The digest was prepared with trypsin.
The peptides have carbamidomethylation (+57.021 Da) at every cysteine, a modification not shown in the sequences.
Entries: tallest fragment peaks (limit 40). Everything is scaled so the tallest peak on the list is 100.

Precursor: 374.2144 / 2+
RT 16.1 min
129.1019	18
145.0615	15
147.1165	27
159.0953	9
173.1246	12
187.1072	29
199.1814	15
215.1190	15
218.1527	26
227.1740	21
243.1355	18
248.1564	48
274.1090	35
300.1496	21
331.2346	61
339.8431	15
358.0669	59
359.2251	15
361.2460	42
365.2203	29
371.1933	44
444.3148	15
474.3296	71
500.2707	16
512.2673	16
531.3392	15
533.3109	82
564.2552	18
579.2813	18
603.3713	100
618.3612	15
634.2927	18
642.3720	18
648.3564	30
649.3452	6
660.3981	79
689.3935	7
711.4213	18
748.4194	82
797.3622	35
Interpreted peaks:
248.1564	y2
361.2460	y3
474.3296	y4
603.3713	y5
660.3981	y6
145.0615	b2
500.2707	b5
129.1019	y1-18
642.3720	y6-18
Sequence: SGELLTK (confident)
Molecular formula: C32H58N8O12 | Intensity explained: 33% | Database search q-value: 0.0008 | Neutral mass: 746.414 Da